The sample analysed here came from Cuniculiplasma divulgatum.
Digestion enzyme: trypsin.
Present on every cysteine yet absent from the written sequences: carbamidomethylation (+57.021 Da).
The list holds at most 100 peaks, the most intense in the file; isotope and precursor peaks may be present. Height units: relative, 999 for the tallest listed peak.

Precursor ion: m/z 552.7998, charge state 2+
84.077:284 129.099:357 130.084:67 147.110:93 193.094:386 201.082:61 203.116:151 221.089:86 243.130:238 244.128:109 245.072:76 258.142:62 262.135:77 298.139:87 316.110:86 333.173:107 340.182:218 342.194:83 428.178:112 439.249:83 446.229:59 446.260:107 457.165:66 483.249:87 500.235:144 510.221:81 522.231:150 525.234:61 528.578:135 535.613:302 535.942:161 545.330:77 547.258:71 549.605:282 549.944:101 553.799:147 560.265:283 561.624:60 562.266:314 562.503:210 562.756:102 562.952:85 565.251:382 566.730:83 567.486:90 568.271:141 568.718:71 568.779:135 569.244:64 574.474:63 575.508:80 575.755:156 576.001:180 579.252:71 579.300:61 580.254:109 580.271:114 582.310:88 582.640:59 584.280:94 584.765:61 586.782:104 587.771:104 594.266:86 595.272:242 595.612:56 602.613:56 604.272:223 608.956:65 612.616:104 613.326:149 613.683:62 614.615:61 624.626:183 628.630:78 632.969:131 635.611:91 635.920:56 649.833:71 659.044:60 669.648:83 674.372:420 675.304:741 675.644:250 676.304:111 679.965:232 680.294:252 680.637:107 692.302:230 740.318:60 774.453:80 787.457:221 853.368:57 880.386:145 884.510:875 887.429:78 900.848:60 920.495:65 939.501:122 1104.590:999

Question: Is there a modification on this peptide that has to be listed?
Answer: No modification to report.

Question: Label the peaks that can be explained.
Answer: 147.110 -> y1, 262.135 -> y2, 333.173 -> y3, 446.260 -> y4, 545.330 -> y5, 674.372 -> y6, 787.457 -> y7, 884.510 -> y8, 221.089 -> b2, 560.265 -> b5, 130.084 -> y1-NH3, 244.128 -> y2-H2O, 193.094 -> a2, 1104.590 -> parent

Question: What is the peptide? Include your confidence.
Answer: {"GYPIEVLADK": 0.99}

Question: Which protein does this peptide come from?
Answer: Citrate synthase (CSP5_0210, A0A1N5SFS3), residues 36 to 45 (shared; other genes: 1).

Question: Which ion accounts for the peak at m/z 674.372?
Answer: The ion y6 accounts for m/z 674.372: the last 6 residues (EVLADK), charge 1+.

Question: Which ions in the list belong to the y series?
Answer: y1, y2, y3, y4, y5, y6, y7 and y8.